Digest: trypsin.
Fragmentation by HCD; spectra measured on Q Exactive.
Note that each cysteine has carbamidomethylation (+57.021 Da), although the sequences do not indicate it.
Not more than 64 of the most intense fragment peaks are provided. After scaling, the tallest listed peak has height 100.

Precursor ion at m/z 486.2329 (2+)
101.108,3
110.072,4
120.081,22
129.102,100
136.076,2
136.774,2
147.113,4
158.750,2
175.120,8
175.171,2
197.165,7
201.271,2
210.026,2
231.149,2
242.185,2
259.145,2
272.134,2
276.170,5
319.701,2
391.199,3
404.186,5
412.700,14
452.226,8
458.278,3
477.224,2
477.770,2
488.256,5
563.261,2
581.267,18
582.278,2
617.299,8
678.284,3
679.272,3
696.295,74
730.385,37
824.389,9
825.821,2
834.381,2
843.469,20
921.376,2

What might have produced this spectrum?
FKDEYNR
How sure: firm

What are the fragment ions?
imm. K 101.108, imm. F 120.081, imm. Y 136.076, y1 175.120, b2-NH3 259.145, y2-NH3 272.134, b2 276.170, b3 391.199, y6-NH3 2+ 404.186, y6 2+ 412.700, y3 452.226, parent-H2O 2+ 477.224, y4-H2O 563.261, y4 581.267, y5-H2O 678.284, y5-NH3 679.272, y5 696.295, y6 824.389
Probably co-isolated: KILENAQR (2+, m/z 486.29): b2 242.185, y4 488.256, y5 617.299, y6 730.385, y7 843.469